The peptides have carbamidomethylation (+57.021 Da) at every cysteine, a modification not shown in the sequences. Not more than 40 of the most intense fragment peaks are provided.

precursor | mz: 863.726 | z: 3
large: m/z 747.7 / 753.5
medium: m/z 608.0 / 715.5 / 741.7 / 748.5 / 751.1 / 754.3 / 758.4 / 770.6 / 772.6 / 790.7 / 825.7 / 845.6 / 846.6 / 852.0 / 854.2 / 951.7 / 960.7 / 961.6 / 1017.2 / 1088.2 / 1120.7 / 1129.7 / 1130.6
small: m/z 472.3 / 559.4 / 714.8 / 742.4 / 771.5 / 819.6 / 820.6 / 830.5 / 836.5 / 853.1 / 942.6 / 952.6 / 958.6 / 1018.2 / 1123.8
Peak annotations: y10^2+ (608.0) | y12^2+ +VD (714.8) | y13^2+ +D (772.6) | y16^2+ +NFD (960.7) | y17^2+ +I (1017.2) | y19^2+ +PQ (1129.7) | y19^3+ (753.5) | y21^3+ +SE (825.7)
Possible peptides:
- DSEPQINFDDVDLDADDRRPTR (90%)
Mods: none | Backbone bonds with an ion: 7 of 21 | Observed mass: 2588.156 Da

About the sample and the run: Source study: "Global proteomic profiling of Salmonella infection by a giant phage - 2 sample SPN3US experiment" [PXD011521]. Enzyme used for proteolysis: trypsin. The peptides were measured on LTQ Orbitrap Velos. Fragments were measured at unit resolution, so match them within 0.5 m/z.